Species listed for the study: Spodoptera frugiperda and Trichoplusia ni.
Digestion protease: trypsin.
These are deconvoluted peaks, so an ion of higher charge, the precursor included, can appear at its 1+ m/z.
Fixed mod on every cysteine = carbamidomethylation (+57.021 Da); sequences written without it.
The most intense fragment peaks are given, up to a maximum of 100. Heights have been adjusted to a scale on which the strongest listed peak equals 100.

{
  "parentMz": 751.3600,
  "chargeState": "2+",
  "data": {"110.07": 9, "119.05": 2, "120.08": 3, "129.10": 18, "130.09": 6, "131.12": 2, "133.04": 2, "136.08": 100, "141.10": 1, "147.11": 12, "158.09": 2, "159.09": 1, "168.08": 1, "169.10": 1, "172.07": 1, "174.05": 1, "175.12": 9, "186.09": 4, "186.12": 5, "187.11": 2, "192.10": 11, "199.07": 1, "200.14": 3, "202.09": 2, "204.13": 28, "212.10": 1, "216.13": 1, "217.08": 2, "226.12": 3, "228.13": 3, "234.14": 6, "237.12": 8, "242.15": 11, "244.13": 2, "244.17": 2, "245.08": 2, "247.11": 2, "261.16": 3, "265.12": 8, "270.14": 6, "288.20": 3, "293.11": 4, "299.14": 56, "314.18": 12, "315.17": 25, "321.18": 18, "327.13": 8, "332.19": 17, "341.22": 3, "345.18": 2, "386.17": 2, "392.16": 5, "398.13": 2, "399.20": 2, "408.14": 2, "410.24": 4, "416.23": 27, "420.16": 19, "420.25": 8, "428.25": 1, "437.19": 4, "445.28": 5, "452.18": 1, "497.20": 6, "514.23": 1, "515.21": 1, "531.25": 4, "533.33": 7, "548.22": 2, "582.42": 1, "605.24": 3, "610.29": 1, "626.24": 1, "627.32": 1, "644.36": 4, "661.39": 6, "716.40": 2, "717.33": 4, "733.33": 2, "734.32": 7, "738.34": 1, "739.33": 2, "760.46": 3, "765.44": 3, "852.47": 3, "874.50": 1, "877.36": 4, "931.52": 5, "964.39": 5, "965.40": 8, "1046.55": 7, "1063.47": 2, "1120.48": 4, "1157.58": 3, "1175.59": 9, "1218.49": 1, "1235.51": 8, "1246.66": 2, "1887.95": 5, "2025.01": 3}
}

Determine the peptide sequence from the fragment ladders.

Converting the precursor at m/z 751.3600 (2+) to neutral mass gives 1500.705 Da.

y series, reading in from the C-terminus, initial value water plus a proton (19.018):
y1 147.11: +128.09 = K
y2 234.14: +87.03 = S
y3 321.18: +87.04 = S
y4 420.25: +99.07 = V
y5 533.33: +113.08 = L/I
y6 661.39: +128.06 = Q
y7 760.46: +99.07 = V
y8 874.50: +114.04 = N
y9 931.52: +57.02 = G
y10 1046.55: +115.03 = D
y11 1175.59: +129.04 = E
Gap from the last y ion to MH+: 326.12 = maybe Y + Y

Sequence with mass gaps: <326.12>EDGNVQLVSSK. Mass does not tell L from I, so L stands for either.

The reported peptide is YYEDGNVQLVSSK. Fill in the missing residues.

Gap 326.12 -> YY (326.127)
Its calculated mass is 1500.710 Da, and the precursor gives 1500.705.

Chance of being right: 99%
Annotated peaks: y1 +K at 147.11, y2 +S at 234.14, y3 +S at 321.18, y4 +V at 420.25, y5 +L at 533.33, y6 +Q at 661.39, y7 +V at 760.46, y8 +N at 874.50, y9 +G at 931.52, y10 +D at 1046.55, y11 +E at 1175.59, b2 +YY at 327.13, y1-H2O at 129.10, y1-NH3 at 130.09, y2-H2O at 216.13, y6-NH3 at 644.36, y11-H2O at 1157.58, a2 at 299.14, internal VQL at 341.22, internal DGNV at 386.17, internal GNVQ at 399.20, internal YED at 408.14, internal QLVS at 428.25, Imm-Y at 136.08